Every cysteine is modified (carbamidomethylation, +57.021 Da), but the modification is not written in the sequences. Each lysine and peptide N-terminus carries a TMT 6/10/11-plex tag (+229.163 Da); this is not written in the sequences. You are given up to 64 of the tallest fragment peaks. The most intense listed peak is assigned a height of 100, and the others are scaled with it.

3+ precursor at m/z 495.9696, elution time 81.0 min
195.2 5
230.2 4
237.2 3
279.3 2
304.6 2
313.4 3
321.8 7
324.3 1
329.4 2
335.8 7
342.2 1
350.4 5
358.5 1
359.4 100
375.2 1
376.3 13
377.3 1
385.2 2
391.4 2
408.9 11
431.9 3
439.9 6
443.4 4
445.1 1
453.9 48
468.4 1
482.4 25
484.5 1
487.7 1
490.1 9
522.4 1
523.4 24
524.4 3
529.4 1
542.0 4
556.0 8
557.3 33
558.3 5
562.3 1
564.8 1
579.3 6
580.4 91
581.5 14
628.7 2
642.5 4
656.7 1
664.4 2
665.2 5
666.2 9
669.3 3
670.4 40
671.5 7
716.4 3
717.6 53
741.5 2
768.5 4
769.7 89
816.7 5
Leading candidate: VNNIVHGFK
Estimated confidence: secure, 99%
Modified residues: only the fixed ones | Molecular formula: C63[13C]8H114N16[15N]2O16 | Calculated monoisotopic mass: 1484.8869 Da | Explained intensity: 86% | Cleavages seen: 8 of 8 | From protein: Cytoplasmic protein (PAPYR_130, A0ABQ8UXS9) | Location: 61-69 | Order not fixed by the main ion series: none
Fragment matches:
b1: 329.4
b4++: 335.8
y4++: 359.4
y1: 376.3
y1 isotope: 377.3
y5++: 408.9
b2: 443.4
b6++: 453.9
b7++: 482.4
p-H2O+++: 490.1
y2: 523.4
y2 isotope: 524.4
b8++: 556.0
b3: 557.3
b3 isotope: 558.3
y8++: 579.3
y3: 580.4
y3 isotope: 581.5
b4: 670.4
b4 isotope: 671.5
y4: 717.6
b5: 769.7
y5: 816.7

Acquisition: The sample was obtained from Paratrimastix pyriformis. The peptides come from proteins digested with trypsin. Instrument: Orbitrap Fusion, CID. The fragment scans are low resolution (about ±0.5 m/z).